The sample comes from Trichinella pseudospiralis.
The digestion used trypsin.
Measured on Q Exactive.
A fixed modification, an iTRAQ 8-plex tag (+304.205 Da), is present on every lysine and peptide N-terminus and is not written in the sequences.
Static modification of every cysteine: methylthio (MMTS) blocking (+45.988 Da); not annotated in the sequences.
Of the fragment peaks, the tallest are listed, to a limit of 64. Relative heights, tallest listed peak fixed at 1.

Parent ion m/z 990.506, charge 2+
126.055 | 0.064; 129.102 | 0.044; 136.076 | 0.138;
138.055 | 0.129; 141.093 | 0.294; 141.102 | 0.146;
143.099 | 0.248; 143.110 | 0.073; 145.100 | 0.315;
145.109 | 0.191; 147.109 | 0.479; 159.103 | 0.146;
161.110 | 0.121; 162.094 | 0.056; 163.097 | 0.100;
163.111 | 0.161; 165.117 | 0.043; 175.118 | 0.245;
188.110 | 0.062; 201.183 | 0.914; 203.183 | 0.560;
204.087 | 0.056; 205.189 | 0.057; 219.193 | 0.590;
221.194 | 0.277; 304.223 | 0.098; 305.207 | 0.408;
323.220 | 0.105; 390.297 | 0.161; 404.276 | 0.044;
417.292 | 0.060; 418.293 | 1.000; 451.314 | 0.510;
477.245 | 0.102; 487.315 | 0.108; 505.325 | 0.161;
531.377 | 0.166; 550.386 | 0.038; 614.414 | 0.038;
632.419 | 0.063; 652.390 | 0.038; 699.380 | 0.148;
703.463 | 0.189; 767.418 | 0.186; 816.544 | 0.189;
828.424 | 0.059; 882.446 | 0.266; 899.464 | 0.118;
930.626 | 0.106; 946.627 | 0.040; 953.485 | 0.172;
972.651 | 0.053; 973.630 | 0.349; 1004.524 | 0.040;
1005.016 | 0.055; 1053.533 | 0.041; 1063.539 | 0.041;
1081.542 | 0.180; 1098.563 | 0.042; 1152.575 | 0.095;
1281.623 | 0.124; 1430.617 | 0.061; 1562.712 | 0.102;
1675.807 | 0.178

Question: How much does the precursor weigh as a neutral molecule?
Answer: Applying (m/z − 1.00728) × 2 yields 1978.997 Da.

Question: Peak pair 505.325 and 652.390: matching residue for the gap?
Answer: The two peaks differ by 147.065; this matches phenylalanine (F), residue mass 147.068.

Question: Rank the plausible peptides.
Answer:
  LSFDDAQAECVK: 0.99

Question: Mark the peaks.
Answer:
b1 418.293
y1 451.314
b5 882.446
b4 767.418
b7 1081.542
b6 953.485
b2 505.325
a1 390.297
y3 699.380
b9 1281.623
y5 899.464
b2-H2O 487.315
y11 1562.712
b8 1152.575
b10 1430.617
y4 828.424
y7 1098.563
b7-H2O 1063.539
b3 652.390
y2 550.386